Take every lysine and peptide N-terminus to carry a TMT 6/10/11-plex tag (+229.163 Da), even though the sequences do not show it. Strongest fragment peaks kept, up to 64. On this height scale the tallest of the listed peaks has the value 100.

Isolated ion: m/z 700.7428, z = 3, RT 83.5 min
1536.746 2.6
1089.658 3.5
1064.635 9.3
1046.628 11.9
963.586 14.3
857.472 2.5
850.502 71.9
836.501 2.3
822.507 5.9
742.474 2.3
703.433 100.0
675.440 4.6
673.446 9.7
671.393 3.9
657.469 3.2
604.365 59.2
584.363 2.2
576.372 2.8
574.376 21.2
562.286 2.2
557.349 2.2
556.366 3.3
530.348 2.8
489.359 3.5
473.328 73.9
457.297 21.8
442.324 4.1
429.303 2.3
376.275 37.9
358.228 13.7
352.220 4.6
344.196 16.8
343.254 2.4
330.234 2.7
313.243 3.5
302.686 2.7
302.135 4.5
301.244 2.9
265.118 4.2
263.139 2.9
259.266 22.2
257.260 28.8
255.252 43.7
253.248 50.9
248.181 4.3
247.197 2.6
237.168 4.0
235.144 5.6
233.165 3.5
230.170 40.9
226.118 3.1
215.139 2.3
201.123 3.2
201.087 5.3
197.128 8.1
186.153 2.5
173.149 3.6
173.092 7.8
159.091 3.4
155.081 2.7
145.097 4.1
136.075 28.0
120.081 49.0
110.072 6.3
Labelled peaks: 376.275: y1 +K, 473.328: y2 +P, 237.168: y2^2, 574.376: y3 +T, 673.446: y4 +V, 836.501: y5 +Y, 358.228: b1 +Q, 457.297: b2 +V, 604.365: b3 +F, 703.433: b4 +V, 850.502: b5 +F, 963.586: b6 +L, 1064.635: b7 +T, 556.366: y3-H2O, 557.349: y3-NH3, 1046.628: b7-H2O, 330.234: a1, 429.303: a2, 576.372: a3, 675.440: a4, 822.507: a5, 145.097: int(TA-CO), 155.081: int(TA-H2O), 173.092: int(TA), 197.128: int(LT-H2O), 201.087: int(AE), 201.123: int(VT), 215.139: int(LT), 235.144: int(YV-CO), 263.139: int(YV), 302.135: int(TAE), 120.081: immonium F, 136.075: immonium Y, 230.170: whole tag
Proposed sequence: QVFVFLTAEYVTPK
Reliability: near certain, 99%
Competing matches: none found
Modified residues: only the fixed ones
Error: -0.3 ppm
Share of listed intensity explained: 72%
Bonds covered: 12 of 13
Protein: Signal peptidase complex subunit 3 (KIW84_055731, A0A9D4WYY2)
Species: Pisum sativum
Precursor neutral mass: 2099.207 Da

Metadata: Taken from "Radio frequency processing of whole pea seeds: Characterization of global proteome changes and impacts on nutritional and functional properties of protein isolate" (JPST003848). In terms of species, the sample is from Lathyrus oleraceus subsp. oleraceus. Recorded for this sample: material: seed protein isolate. Enzyme: trypsin. The mass spectrometer was Q Exactive.